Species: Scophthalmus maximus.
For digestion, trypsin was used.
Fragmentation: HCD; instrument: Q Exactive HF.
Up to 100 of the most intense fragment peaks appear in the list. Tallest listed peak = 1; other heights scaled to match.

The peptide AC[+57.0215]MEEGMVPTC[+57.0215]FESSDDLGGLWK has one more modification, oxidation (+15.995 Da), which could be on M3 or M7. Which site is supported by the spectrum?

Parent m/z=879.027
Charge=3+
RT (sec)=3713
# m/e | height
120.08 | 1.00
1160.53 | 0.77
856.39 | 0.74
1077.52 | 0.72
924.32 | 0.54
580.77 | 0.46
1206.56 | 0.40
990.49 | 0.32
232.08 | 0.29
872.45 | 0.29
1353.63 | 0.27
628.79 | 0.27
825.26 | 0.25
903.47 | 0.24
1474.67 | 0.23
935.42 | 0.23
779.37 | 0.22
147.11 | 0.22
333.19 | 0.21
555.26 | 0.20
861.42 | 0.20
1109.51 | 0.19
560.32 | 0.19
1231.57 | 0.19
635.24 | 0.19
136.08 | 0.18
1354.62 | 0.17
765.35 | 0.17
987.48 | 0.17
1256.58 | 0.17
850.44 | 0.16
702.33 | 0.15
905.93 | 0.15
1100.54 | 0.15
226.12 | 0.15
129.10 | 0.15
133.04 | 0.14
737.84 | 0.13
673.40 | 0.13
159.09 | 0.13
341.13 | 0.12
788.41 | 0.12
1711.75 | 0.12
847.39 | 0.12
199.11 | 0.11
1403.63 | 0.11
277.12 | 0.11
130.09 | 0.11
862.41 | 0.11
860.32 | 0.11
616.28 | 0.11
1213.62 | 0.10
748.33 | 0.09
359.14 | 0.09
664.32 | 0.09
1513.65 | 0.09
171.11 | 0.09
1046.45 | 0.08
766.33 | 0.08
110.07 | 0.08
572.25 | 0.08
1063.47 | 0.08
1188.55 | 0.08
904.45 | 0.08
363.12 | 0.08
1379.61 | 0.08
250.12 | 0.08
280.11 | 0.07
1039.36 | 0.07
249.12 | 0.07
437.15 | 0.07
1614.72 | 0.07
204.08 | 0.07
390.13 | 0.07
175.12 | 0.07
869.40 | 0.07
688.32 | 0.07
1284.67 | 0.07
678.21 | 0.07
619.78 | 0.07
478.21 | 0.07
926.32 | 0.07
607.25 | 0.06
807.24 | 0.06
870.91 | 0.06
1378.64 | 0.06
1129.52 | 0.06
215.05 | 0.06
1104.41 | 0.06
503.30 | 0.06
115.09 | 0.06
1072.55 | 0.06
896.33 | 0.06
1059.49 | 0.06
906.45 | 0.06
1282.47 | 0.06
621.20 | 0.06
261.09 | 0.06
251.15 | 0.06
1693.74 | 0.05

On the basis of b3 at 363.12, b5 at 621.20 and b6 at 678.21, the site that fits is M7, not M3. The modification is on M7: AC[+57.0215]MEEGM[+15.9949]VPTC[+57.0215]FESSDDLGGLWK.

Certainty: fairly confident, 90%
Fragment ions:
* 147.11 = y1
* 333.19 = y2
* 503.30 = y4
* 560.32 = y5
* 673.40 = y6
* 903.47 = y8
* 990.49 = y9
* 1077.52 = y10
* 1206.56 = y11
* 1353.63 = y12
* 1513.65 = y13
* 1614.72 = y14
* 1711.75 = y15
* 856.39 = y15^2
* 905.93 = y16^2
* 232.08 = b2
* 363.12 = b3
* 621.20 = b5
* 678.21 = b6
* 825.26 = b7
* 924.32 = b8
* 1282.47 = b11
* 129.10 = y1-18
* 130.09 = y1-17
* 1188.55 = y11-18
* 748.33 = y13-18^2
* 1693.74 = y15-18
* 847.39 = y15-18^2
* 1063.47 = y19-18^2
* 807.24 = b7-18
* 1104.41 = b10-18
* 204.08 = a2
* 896.33 = a8
* 171.11 = internal-LG
* 199.11 = internal-PT
* 249.12 = internal-FE-28
* 261.09 = internal-ME
* 277.12 = internal-FE
* 341.13 = internal-PTC[+57.0215]-18
* 359.14 = internal-PTC[+57.0215]
* 120.08 = Imm-F
* 133.04 = Imm-C(cam)
* 159.09 = Imm-W
Apparently also in the isolation window: KDHIIDEEEFFAPQFDYDFTK, 3+, precursor 878.74. Ions: y7 935.42, b9 1109.51, y9 1160.53, y10 1231.57, b10 1256.58